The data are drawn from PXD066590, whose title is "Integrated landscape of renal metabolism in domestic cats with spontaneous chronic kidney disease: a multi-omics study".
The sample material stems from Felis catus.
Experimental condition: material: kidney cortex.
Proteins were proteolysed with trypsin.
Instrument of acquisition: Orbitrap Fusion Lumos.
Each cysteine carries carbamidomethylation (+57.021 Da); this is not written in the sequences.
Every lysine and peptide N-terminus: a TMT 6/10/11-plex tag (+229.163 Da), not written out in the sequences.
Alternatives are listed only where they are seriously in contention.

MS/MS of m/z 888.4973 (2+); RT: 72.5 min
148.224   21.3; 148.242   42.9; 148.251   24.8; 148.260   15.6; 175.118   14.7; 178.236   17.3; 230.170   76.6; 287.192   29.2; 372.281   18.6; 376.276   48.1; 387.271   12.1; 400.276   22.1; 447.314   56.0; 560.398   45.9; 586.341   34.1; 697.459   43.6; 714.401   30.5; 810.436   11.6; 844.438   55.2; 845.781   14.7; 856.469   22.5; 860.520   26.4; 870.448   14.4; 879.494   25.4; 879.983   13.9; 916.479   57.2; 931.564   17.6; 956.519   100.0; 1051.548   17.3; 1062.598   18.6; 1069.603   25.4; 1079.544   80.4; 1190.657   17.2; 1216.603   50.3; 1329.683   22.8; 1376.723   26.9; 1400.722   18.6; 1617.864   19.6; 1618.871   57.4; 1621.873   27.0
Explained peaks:
376.276: y1 +K
447.314: y2 +A
560.398: y3 +L
697.459: y4 +H
860.520: y5 +Y
931.564: y6 +A
1062.598: y7 +M
1190.657: y8 +Q
1376.723: y10 +GE
287.192: b1 +G
400.276: b2 +I
586.341: b4 +GE
714.401: b5 +Q
916.479: b7 +MA
1079.544: b8 +Y
1216.603: b9 +H
1329.683: b10 +L
1400.722: b11 +A
372.281: a2
1051.548: a8
879.494: prec-H2O++
879.983: prec-NH3++
230.170: tag ion
Top candidate: GIGEQMAYHLAK
Estimated confidence: 99%
Formula: C74[13C]8H132N18[15N]2O21S | Theoretical neutral mass: 1774.9806 Da | Mass error: -0.3 ppm | Share of listed intensity explained: 62% | Measured neutral mass: 1774.980 Da